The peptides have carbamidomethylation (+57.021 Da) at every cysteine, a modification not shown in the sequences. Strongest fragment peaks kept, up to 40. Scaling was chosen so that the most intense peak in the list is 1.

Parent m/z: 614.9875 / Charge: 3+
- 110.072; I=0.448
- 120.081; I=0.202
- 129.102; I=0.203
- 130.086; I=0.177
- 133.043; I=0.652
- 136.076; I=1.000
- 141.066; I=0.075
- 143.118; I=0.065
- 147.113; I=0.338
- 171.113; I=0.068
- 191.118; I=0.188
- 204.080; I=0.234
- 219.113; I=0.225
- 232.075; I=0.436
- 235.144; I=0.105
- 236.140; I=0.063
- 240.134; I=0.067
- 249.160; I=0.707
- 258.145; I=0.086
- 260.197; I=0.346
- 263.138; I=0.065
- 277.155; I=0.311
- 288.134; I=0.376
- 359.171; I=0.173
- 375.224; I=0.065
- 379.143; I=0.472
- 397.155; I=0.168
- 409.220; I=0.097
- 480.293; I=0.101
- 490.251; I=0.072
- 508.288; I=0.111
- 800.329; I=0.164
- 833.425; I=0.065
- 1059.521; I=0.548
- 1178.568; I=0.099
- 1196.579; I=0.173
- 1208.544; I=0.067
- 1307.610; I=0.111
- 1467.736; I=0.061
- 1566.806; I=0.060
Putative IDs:
1) IYVASIHPELTEDDIK: 99%
Modifications: none | Chemical formula: C83H131N19O28 | Mass error: -0.2 ppm | Matched intensity: 58% | Bond coverage: 9 of 15 | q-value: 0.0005
Assignments:
- 110.072; I=0.448 H immonium
- 120.081; I=0.202 none
- 129.102; I=0.203 y1-H2O
- 130.086; I=0.177 y1-NH3
- 133.043; I=0.652 none
- 136.076; I=1.000 Y immonium
- 141.066; I=0.075 none
- 143.118; I=0.065 int(VA-CO)
- 147.113; I=0.338 y1
- 171.113; I=0.068 int(VA)
- 191.118; I=0.188 none
- 204.080; I=0.234 none
- 219.113; I=0.225 none
- 232.075; I=0.436 none
- 235.144; I=0.105 int(YV-CO)
- 236.140; I=0.063 none
- 240.134; I=0.067 int(VAS-H2O)
- 249.160; I=0.707 a2
- 258.145; I=0.086 int(VAS)
- 260.197; I=0.346 y2
- 263.138; I=0.065 int(YV)
- 277.155; I=0.311 b2
- 288.134; I=0.376 none
- 359.171; I=0.173 none
- 375.224; I=0.065 y3
- 379.143; I=0.472 none
- 397.155; I=0.168 none
- 409.220; I=0.097 int(ASIH)
- 480.293; I=0.101 none
- 490.251; I=0.072 y4
- 508.288; I=0.111 none
- 800.329; I=0.164 none
- 833.425; I=0.065 y7
- 1059.521; I=0.548 y9
- 1178.568; I=0.099 y10-H2O
- 1196.579; I=0.173 y10
- 1208.544; I=0.067 none
- 1307.610; I=0.111 none
- 1467.736; I=0.061 y13
- 1566.806; I=0.060 y14

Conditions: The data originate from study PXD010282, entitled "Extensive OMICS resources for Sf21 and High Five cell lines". Species listed for the study: Spodoptera frugiperda and Trichoplusia ni. The sample: strain: Sf21; material: cells; extract: tryptic peptides, high pH reversed-phase prefractionated; method: MaxQuant Andromeda peak list, HCD FTMS. Protease used: trypsin. Processing: isotope clusters collapsed and converted to charge 1; other peaks left as measured.